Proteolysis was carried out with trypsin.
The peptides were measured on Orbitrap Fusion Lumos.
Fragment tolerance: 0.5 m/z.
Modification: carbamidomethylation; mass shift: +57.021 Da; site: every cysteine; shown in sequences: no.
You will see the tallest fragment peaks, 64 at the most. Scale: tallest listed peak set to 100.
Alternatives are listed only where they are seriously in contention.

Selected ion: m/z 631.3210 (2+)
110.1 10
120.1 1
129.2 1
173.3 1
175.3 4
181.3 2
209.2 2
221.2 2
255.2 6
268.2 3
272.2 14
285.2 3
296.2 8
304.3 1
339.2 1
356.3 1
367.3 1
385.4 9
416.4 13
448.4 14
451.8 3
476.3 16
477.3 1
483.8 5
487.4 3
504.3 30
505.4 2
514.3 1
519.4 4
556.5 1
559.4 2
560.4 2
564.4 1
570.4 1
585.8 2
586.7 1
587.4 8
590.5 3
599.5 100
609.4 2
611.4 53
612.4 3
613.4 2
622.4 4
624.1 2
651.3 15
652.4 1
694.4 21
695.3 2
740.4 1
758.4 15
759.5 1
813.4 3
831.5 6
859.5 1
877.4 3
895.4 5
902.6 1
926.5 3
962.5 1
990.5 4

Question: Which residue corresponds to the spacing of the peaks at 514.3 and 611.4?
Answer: Taking the difference yields 97.1, in agreement with proline (P), residue mass 97.1.

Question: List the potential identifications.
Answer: [Gln->pyro-Glu]-QLAAHM[Oxidation]PEIPR
Probability correct: 99%
Alternative assignments: none found

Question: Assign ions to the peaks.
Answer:
175.3  y1
272.2  y2
385.4  y3
514.3  y4
611.4  y5
758.4  y6
895.4  y7
448.4  y7^2
483.8  y8^2
519.4  y9^2
296.2  b3
504.3  b5
651.3  b6
877.4  b8
990.5  b9
255.2  y2-NH3
268.2  a3
476.3  a5
622.4  p-H2O^2
110.1  H immonium
505.4  b5 13C
612.4  y5 13C
652.4  b6 13C
759.5  y6 13C

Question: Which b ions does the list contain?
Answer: b3, b5, b6, b8 and b9.

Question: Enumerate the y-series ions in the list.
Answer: y1, y2, y3, y4, y5, y6, y7, y8 and y9.